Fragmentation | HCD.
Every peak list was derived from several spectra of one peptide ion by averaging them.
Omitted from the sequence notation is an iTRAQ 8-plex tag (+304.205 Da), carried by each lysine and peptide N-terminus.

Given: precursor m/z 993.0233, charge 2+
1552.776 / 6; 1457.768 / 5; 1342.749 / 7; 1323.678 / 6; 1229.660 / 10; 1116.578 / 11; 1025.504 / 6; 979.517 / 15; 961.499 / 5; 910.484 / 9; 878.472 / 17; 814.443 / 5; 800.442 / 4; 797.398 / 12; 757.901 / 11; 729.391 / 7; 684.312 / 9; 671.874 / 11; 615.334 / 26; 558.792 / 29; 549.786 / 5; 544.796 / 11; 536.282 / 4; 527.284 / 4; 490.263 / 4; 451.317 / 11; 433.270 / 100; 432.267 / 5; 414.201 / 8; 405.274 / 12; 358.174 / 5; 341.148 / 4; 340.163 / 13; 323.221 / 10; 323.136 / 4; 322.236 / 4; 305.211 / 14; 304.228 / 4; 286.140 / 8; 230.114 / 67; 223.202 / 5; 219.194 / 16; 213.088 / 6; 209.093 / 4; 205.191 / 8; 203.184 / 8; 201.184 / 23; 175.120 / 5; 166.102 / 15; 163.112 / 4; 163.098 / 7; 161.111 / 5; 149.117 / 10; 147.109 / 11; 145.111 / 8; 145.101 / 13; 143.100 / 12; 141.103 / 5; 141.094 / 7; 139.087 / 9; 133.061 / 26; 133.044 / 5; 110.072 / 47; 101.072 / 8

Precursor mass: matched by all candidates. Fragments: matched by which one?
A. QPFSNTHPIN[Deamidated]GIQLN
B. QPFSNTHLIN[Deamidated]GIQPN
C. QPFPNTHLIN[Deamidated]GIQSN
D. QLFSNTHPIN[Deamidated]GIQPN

(B)
b and y ion matches: 7 for A, 17 for B, 3 for C and 14 for D.

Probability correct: 0.99
Peak identities:
mz,ion
133.061,y_1
230.114,y_2
358.174,y_3
1552.776,y_14
433.270,b_1
878.472,b_5
979.517,b_6
1116.578,b_7
558.792,b_7^2
1229.660,b_8
615.334,b_8^2
1342.749,b_9
671.874,b_9^2
1457.768,b_10
729.391,b_10^2
757.901,b_11^2
814.443,b_12^2
213.088,y_2-NH3
340.163,y_3-H2O
341.148,y_3-NH3
961.499,b_6-H2O
549.786,b_7-H2O^2
405.274,a_1
286.140,IN[Deamidated]G internal
414.201,N[Deamidated]GIQ internal
684.312,PFSNTH internal
101.072,imm Q
110.072,imm H
305.211,whole tag